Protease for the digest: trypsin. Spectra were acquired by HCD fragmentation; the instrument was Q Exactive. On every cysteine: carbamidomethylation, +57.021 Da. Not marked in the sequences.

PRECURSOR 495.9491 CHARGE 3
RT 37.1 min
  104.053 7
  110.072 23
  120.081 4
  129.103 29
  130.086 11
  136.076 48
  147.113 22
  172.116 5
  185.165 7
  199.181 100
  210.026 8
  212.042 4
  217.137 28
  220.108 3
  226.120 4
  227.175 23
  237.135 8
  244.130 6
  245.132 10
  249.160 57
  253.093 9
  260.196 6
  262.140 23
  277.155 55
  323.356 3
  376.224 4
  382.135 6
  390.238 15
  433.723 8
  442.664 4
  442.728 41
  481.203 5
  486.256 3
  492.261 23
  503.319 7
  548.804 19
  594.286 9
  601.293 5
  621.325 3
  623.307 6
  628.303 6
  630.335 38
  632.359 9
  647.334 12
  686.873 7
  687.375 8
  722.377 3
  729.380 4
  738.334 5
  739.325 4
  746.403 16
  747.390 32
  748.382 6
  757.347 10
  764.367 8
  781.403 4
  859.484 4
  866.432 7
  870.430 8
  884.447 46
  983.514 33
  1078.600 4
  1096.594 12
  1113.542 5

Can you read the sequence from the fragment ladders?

Charge 3+ and m/z 495.9491 put the neutral mass of the precursor at 1484.825 Da.

The y ions, taken from the C-terminus, build up from water plus a proton (19.018):
y1 147.113: +128.095 = K
y2 262.140: +115.027 = D
y? 632.359: +370.219 = an unread stretch
y? 747.390: +115.031 = D
y? 884.447: +137.057 = H
Difference between MH+ and the last y ion: 601.39 = an unread stretch

b ions read from the N-terminal end; the starting point is a proton (1.007):
b2 227.175: +226.168 = a mass that would fit L/I + L/I
b3 390.238: +163.063 = Y
b4 503.319: +113.081 = L/I
b? 983.514: +480.195 = an unread stretch
b? 1096.594: +113.080 = L/I
The last b ion falls 371.23 short of MH+ minus water, which corresponds to an unread stretch

Given the precursor mass, the b ion at 503.319 and the y ion at 884.447 break bonds that are 99.07 apart: V
Given the precursor mass, the b ion at 983.514 and the y ion at 632.359 break bonds that are 129.03 apart: E
Given the precursor mass, the b ion at 1096.594 and the y ion at 262.140 break bonds that are 128.11 apart: K

These steps get as far as [226.168]YLVHDELKDK, leaving the gaps open. Read L as L or I.

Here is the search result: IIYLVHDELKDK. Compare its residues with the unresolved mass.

226.168: II, 226.168 by calculation
Peptide mass: 1484.824 Da (calculated).

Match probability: 99%
Peaks accounted for:
  199.18 a(2)
  249.16 int. IY-CO
  277.16 int. IY
  136.08 imm Y
  884.45 y(7)
  442.73 y(7)(2+)
  630.34 y(10)(2+)
  983.51 b(8)
  747.39 y(6)
  129.10 y(1)-H2O
  262.14 y(2)
  110.07 imm H
  227.18 b(2)
  492.26 b(8)(2+)
  147.11 y(1)
  548.80 b(9)(2+)
  390.24 b(3)
  1096.59 b(9)
  130.09 y(1)-NH3
  632.36 y(5)
  253.09 int. HD
  433.72 y(7)-H2O(2+)
  237.14 int. VH
  687.38 y(11)(2+)+i
  503.32 b(4)
  866.43 y(7)-H2O
  686.87 y(11)(2+)
  382.14 int. HDE
  244.13 y(2)-H2O
  481.20 int. VHDE
  729.38 y(6)-H2O
  1078.60 b(9)-H2O
  376.22 int. YLV
  621.33 y(10)-H2O(2+)
  486.26 int. DELK